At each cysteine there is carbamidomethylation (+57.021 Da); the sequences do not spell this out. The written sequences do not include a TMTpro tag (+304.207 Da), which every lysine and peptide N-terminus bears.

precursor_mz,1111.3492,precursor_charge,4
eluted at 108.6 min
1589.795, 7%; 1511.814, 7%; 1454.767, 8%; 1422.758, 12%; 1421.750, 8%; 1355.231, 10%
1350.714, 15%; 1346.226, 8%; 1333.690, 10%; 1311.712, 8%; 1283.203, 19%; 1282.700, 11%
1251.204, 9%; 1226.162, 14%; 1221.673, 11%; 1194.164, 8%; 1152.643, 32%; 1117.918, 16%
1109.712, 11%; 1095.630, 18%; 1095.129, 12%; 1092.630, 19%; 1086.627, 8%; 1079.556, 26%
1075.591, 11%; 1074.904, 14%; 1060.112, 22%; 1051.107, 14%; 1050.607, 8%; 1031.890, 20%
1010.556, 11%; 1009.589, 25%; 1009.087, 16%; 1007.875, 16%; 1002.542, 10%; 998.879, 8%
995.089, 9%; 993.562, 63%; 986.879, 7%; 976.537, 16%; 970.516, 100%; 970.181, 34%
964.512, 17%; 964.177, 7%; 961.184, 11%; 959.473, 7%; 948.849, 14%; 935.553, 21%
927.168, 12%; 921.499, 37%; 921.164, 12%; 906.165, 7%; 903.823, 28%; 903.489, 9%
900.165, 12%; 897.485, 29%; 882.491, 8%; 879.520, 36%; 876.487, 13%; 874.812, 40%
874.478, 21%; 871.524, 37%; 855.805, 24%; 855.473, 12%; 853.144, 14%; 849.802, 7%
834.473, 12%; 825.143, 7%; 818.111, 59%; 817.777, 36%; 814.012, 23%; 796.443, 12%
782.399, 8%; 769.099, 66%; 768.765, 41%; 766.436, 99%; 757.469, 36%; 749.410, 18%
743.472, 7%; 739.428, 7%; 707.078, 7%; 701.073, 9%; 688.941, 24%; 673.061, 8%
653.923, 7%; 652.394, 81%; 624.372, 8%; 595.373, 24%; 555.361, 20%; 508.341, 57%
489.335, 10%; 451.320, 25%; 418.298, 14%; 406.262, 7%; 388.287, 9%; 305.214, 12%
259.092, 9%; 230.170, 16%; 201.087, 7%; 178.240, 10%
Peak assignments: y1 451.320, y2 508.341, y3 595.373, y4 652.394, y5 766.436, y6 879.520, y7 993.562, y8 1092.630, y9 1221.673, y10 1350.714, y11 1421.750, b1 406.262, b5 1109.712, b5^2 555.361, b8^2 688.941, b9^2 757.469, b10^2 814.012, b11^2 871.524, b12^2 935.553, b13^2 1009.087, b13^3 673.061, b15^2 1095.129, b16^2 1152.643, b16^3 768.765, b17^2 1226.162, b17^3 817.777, b18^2 1282.700, b18^3 855.473, b19^3 874.478, b20^3 903.489, b21^3 927.168, b22^2 1454.767, b22^3 970.181, b23^3 1007.875, y5-NH3 749.410, y7-NH3 976.537, y10-NH3 1333.690, b14-H2O^2 1050.607, b14-NH3^2 1051.107, b20-NH3^2 1346.226, int AE 201.087, int EE 259.092, tag ion 305.214, b16^3 isotope 769.099, b17^3 isotope 818.111, b18^3 isotope 855.805, b19^3 isotope 874.812, b22^3 isotope 970.516, b13^2 isotope 1009.589, b15^2 isotope 1095.630, b18^2 isotope 1283.203, y11 isotope 1422.758
ID: TIGTKPVAHIDQFTADM(ox)LGSAELAEEVNLNGSGK
Posterior probability: 99%
Modified residues: oxidation on M17
Elemental formula: C175[13C]21H320N44[15N]6O63S
Mass error: +1.3 ppm
Bond coverage: 27 of 33
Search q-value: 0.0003
From protein: T-complex protein 1 subunit delta (CCT4, P50991)
Residues: 339-372
Protein's organism: Homo sapiens
Order not shown by the fragments: I2-K5, P6-A8, T14-A15

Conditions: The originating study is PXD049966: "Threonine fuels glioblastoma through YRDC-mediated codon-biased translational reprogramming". Derived from Homo sapiens. Sample conditions: strain: GSC456; material: glioblastoma stem cells; health: glioblastoma; fraction: 04. Cleaved with trypsin. Mass spectrometer: Orbitrap Fusion Lumos. Fragmentation method: HCD.